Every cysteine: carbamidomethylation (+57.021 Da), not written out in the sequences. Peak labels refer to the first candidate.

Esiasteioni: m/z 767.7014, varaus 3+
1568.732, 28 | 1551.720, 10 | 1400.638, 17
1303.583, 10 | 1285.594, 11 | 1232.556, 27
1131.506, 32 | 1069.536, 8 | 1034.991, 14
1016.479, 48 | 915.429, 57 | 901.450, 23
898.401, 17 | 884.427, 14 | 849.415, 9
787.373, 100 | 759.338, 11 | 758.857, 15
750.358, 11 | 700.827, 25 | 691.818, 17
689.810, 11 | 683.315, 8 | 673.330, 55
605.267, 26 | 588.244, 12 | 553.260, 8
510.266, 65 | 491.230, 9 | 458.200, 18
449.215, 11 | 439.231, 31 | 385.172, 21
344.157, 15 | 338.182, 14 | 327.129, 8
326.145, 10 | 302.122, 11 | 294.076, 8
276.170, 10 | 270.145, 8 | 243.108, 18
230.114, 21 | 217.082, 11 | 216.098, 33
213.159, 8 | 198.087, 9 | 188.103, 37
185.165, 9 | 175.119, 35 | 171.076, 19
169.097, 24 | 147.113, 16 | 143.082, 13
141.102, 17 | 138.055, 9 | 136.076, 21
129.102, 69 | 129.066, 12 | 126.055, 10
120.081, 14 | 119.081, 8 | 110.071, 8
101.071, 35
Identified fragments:
y1 175.119
y2 338.182
y3 439.231
y4 510.266
y5 673.330
y6 787.373
y7 915.429
y8 1016.479
y9 1131.506
y10 1232.556
y11 1303.583
y12 1400.638
y12++ 700.827
y14 1568.732
b2 216.098
b3 344.157
b4 458.200
b5 605.267
b8 901.450
b10 1069.536
y7-NH3 898.401
y7-H2O++ 449.215
y12-H2O++ 691.818
y14-NH3 1551.720
y18-NH3++ 1034.991
b2-H2O 198.087
b3-H2O 326.145
b3-NH3 327.129
b5-NH3 588.244
b8-NH3 884.427
a2 188.103
int. PA-CO 141.102
int. PA 169.097
int. TN(+0.98) 217.082
int. TQ 230.114
int. QN 243.108
int. PAT 270.145
int. FK 276.170
int. PATN(+0.98) 385.172
int. PAPATN(+0.98) 553.260
Q immonium 101.071
F immonium 120.081
Y immonium 136.076
Sequence: NTQNFKPAPATN(+0.98)TQNYATYR
Certainty: confident, 99%
Formula: C100H149N29O34 | Bonds covered: 17 of 19 | Measured neutral mass: 2300.082 Da

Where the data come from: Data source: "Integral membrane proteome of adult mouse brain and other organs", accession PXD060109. Derived from Mus musculus. Sample details: genotype: wild type; material: forebrain; extract: integral membrane fraction (carbonate-extracted); time: adult. The digesting enzyme was trypsin.